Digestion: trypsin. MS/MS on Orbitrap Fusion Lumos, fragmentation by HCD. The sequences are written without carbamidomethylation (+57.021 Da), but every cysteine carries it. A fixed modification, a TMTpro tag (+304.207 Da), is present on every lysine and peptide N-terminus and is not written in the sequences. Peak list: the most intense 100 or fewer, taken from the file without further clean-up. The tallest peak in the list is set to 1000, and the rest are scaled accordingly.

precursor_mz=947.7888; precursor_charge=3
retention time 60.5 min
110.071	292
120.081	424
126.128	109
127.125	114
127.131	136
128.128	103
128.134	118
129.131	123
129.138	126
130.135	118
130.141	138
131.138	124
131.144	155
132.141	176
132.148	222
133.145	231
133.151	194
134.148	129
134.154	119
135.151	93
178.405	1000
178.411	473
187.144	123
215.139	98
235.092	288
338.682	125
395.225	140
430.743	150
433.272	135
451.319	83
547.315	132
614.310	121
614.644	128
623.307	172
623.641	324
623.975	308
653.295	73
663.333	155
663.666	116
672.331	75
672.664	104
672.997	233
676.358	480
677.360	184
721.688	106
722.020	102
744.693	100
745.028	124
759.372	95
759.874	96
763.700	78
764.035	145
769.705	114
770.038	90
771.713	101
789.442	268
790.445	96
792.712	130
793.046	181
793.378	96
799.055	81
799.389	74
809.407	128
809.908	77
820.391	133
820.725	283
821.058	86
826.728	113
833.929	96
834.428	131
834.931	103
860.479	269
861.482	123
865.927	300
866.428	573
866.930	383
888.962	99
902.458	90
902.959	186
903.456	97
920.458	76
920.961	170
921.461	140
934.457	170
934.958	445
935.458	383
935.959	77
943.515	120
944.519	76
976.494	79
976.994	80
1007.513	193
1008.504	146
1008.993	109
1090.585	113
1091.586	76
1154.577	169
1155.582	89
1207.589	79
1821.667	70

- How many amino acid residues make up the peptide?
  It has 22 residues.

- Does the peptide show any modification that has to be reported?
  Yes. To report: oxidation on M6.

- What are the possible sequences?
  * QNEIAM(ox)FPHEVNHFFSGSTITD 99%

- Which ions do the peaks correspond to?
  imm. H at 110.071; imm. F at 120.081; reporter ion at 126.128; reporter ion at 127.125; reporter ion at 127.131; reporter ion at 128.128; reporter ion at 128.134; reporter ion at 129.131; reporter ion at 129.138; reporter ion at 130.135; reporter ion at 130.141; reporter ion at 131.138; reporter ion at 131.144; reporter ion at 132.141; reporter ion at 132.148; reporter ion at 133.145; reporter ion at 133.151; reporter ion at 134.148; reporter ion at 134.154; reporter ion at 135.151; y2 at 235.092; b1 at 433.272; b2 at 547.315; b3 at 676.358; b3 M+1 at 677.360; b10++ at 759.372; b10++ M+1 at 759.874; b4 at 789.442; b4 M+1 at 790.445; b5 at 860.479; b5 M+1 at 861.482; b12++ at 865.927; b12++ M+1 at 866.428; b12++ M+2 at 866.930; b13++ at 934.457; b6-CH4SO at 943.515; b6-CH4SO M+1 at 944.519; b6 at 1007.513; b7-CH4SO at 1090.585; b7-CH4SO M+1 at 1091.586; b7 at 1154.577; b7 M+1 at 1155.582

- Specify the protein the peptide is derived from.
  Oxysterol-binding protein-related protein 3 (OSBPL3, Q9H4L5), residues 149 to 170.

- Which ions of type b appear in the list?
  b1, b2, b3, b4, b5, b6, b7, b10, b12 and b13.